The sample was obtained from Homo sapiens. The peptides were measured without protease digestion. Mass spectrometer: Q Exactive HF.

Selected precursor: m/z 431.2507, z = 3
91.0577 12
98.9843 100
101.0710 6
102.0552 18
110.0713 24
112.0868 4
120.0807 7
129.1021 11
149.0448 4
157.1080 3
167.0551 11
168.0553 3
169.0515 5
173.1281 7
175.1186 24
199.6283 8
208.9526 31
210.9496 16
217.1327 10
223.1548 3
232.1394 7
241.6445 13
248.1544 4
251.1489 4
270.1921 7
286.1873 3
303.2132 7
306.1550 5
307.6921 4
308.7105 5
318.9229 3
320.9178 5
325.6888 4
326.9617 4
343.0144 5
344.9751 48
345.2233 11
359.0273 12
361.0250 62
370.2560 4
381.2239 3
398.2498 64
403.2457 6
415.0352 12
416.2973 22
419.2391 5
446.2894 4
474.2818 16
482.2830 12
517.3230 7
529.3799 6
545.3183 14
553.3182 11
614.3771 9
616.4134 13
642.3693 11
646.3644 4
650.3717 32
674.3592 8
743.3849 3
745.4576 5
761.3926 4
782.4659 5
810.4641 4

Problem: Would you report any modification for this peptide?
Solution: The answer is no.

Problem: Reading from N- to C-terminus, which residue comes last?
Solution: R (arginine).

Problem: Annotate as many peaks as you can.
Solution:
* 175.1186 = y1 +R
* 232.1394 = y2 +G
* 345.2233 = y3 +I
* 482.2830 = y4 +H
* 241.6445 = y4(2+)
* 553.3182 = y5 +A
* 650.3717 = y6 +P
* 325.6888 = y6(2+)
* 270.1921 = b2 +RL
* 398.2498 = b3 +Q
* 199.6283 = b3(2+)
* 248.1544 = b4(2+) +P
* 642.3693 = b5 +F
* 810.4641 = b7 +PA
* 157.1080 = y1-H2O
* 381.2239 = b3-NH3
* 370.2560 = a3
* 614.3771 = a5
* 782.4659 = a7
* 306.1550 = int. PAH
* 419.2391 = int. PAHI
* 101.0710 = imm Q
* 110.0713 = imm H
* 112.0868 = imm R-NH3
* 120.0807 = imm F

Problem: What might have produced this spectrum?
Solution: RLQPFPAHIGR - almost certain

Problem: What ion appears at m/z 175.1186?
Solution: Peak m/z 175.1186 -> y1: the last residue (R), charge 1+.

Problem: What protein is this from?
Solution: ARF GTPase-activating protein GIT2 (GIT2, Q14161), residues 540 to 550.

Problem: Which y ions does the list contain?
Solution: y1, y2, y3, y4, y5 and y6.